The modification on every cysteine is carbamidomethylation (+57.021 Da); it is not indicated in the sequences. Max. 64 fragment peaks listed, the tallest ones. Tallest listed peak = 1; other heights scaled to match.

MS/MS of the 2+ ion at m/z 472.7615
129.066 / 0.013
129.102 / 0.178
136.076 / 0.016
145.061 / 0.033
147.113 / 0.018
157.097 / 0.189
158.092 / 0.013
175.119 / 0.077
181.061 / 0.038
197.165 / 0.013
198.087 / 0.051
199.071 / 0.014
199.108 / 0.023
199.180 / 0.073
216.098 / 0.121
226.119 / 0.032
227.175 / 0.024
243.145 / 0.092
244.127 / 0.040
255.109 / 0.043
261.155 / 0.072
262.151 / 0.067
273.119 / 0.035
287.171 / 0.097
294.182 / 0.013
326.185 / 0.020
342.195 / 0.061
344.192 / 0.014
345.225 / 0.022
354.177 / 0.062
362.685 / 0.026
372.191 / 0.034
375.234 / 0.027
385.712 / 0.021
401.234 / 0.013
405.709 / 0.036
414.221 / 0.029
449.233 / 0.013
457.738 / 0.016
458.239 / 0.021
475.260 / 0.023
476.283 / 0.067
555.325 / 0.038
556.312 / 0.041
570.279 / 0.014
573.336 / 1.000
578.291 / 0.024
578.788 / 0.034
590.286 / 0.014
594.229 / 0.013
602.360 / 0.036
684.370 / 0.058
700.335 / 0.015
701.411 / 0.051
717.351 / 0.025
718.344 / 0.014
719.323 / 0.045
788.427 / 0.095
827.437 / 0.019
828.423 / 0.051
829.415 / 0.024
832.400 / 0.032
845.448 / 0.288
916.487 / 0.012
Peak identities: 129.102 -> a2; 145.061 -> internal GS; 157.097 -> b2; 158.092 -> y1-NH3; 175.119 -> y1; 198.087 -> internal SQ-H2O; 199.108 -> internal PT; 216.098 -> internal SQ; 226.119 -> b3-H2O; 244.127 -> b3; 255.109 -> internal GSQ-H2O; 262.151 -> y2; 273.119 -> internal GSQ; 287.171 -> y5 2+; 342.195 -> y6-H2O 2+; 344.192 -> a4; 354.177 -> b4-H2O; 372.191 -> b4; 375.234 -> y3; 385.712 -> y7-H2O 2+; 414.221 -> y8-H2O 2+; 476.283 -> y4; 555.325 -> y5-H2O; 556.312 -> y5-NH3; 573.336 -> y5; 684.370 -> y6-NH3; 788.427 -> y7; 827.437 -> y8-H2O; 828.423 -> y8-NH3; 845.448 -> y8
Call: VGSQPTISR (very high)
Mods: none
Formula: C39H69N13O14
Explained intensity: 76%
Bonds covered: 8 of 8

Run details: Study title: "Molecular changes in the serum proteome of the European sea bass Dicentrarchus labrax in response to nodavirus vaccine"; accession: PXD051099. Taxonomy: Dicentrarchus labrax. The sample: material: blood serum. Cleavage enzyme: trypsin. The instrument used was Orbitrap Exploris 480.